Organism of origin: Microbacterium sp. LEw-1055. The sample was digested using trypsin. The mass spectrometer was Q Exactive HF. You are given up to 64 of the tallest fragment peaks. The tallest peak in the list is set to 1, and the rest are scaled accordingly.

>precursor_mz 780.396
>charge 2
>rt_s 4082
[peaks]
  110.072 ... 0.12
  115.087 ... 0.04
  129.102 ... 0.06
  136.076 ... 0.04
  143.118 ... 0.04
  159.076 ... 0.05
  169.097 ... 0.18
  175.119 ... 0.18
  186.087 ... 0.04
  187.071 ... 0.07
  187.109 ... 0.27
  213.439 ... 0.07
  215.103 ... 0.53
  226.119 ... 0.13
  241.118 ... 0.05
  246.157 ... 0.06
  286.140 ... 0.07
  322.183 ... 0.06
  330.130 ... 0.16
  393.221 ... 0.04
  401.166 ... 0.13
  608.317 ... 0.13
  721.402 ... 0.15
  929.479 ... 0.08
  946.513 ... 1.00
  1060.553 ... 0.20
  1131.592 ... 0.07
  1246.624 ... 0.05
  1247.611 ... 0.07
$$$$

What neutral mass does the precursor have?
From (m/z − 1.00728) × 2 we get 1558.777 Da.

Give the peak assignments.
y1 at 175.119; y2 at 322.183; y3 at 393.221; y5 at 608.317; y6 at 721.402; y8 at 946.513; y9 at 1060.553; y10 at 1131.592; y11 at 1246.624; b2 at 215.103; y8-NH3 at 929.479; a2 at 187.109; DA-CO internal at 159.076; AN internal at 186.087; DA internal at 187.071; PQ internal at 226.119; VDA internal at 286.140; DVD internal at 330.130; DVDA internal at 401.166

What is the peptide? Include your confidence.
VDVDANPQLSQAFR (very strong, 98%)

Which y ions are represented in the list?
y1, y2, y3, y5, y6, y8, y9, y10 and y11.

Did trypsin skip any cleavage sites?
None present.

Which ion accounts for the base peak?
The annotation at m/z 946.513 is y8, which stands for the last 8 residues (PQLSQAFR), charge 1+.

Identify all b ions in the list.
b2.